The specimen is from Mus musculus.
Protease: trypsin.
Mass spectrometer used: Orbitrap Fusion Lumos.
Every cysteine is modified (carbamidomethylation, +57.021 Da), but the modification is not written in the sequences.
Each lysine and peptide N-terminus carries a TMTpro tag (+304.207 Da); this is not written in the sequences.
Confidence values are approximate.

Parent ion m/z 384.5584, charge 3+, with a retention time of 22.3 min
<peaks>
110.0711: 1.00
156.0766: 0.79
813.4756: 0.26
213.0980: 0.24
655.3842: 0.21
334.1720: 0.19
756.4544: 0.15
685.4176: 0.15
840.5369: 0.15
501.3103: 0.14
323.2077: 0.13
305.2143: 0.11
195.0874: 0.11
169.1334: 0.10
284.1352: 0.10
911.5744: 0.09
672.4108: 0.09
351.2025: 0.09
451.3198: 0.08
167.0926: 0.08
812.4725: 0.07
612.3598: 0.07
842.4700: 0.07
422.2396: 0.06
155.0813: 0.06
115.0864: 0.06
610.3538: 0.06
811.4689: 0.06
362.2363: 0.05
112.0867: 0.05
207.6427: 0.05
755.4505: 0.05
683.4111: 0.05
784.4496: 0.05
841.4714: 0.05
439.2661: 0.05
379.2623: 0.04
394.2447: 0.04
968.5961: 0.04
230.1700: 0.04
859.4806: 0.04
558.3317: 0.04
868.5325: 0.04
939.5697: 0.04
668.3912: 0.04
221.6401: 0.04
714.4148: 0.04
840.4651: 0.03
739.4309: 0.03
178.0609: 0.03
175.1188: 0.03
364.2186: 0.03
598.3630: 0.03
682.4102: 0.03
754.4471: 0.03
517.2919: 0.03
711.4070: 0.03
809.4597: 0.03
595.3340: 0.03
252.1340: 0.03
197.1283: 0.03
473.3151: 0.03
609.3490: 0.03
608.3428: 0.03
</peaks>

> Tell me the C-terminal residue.
Histidine, written H.

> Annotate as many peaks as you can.
ion	m/z
y1 +H	156.08
y2 +G	213.10
y3 +A	284.14
b1 +G	362.24
b4 +RPG	672.41
b6 +PV	868.53
b7 +A	939.57
y2-H2O	195.09
b2-NH3	501.31
b3-NH3	598.36
b4-NH3	655.38
a6	840.54
a7	911.57
internal PG	155.08
internal PV-CO	169.13
internal PV	197.13
internal PGP	252.13
internal PGPV	351.20
internal PGPVA	422.24
immonium H	110.07
immonium R-NH3	112.09
tag ion	305.21

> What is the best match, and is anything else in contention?
* GRPGPVAGH (confidence 0.98)

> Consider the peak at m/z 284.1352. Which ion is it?
The ion at m/z 284.1352 is y3, corresponding to the last 3 residues (AGH), charge 1+.

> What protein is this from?
Protein transport protein Sec31A (Sec31a, Q3UPL0), residues 811 to 819.